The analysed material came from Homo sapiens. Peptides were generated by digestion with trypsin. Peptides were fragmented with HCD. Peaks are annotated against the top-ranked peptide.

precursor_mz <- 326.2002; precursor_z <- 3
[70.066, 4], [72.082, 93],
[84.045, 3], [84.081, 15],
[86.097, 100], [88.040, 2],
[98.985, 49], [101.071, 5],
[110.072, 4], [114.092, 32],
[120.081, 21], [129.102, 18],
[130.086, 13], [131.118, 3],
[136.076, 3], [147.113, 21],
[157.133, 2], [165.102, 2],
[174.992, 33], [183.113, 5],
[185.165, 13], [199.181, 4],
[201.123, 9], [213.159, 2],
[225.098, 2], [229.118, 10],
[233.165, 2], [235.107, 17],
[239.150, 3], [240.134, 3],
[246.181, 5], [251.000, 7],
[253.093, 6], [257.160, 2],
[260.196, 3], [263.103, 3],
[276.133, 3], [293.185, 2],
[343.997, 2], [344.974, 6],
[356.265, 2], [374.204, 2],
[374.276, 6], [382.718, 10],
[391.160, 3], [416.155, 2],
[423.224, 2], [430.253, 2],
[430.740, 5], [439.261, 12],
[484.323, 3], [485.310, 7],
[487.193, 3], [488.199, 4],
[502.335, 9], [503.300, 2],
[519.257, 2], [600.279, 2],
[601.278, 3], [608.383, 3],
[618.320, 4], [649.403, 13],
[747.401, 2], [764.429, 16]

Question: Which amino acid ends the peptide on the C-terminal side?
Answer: K, that is, lysine.

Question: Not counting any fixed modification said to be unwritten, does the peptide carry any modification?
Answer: No.

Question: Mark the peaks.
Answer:
* 72.08 = imm V
* 84.05 = imm Q-NH3
* 84.08 = imm K-NH3
* 86.10 = imm L/I
* 88.04 = imm D
* 101.07 = imm Q
* 120.08 = imm F
* 129.10 = y1-H2O
* 130.09 = y1-NH3
* 147.11 = y1
* 185.17 = a2
* 201.12 = internal LD-CO
* 213.16 = b2
* 229.12 = internal LD
* 235.11 = internal DF-CO
* 246.18 = y2
* 257.16 = internal QK
* 263.10 = internal DF
* 276.13 = internal FQ
* 356.27 = y3-H2O
* 374.20 = y6-NH3^2
* 374.28 = y3
* 382.72 = y6^2
* 391.16 = internal DFQ
* 430.25 = y7-H2O^2
* 439.26 = y7^2
* 484.32 = y4-H2O
* 485.31 = y4-NH3
* 502.34 = y4
* 503.30 = internal FQKV
* 519.26 = internal DFQK
* 649.40 = y5
* 747.40 = y6-NH3
* 764.43 = y6

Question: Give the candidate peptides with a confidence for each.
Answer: VLDFQKVK
Confidence: 99%
Alternative assignments: -

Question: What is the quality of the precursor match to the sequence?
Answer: Calc. m/z 326.1990, error +3.5 ppm.

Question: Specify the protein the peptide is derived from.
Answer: U2 small nuclear ribonucleoprotein A' (SNRPA1, P09661), residues 144 to 151.

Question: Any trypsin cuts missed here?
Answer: 1; cleavage was missed after K6.

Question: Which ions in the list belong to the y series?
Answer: y1, y2, y3, y4, y5, y6 and y7.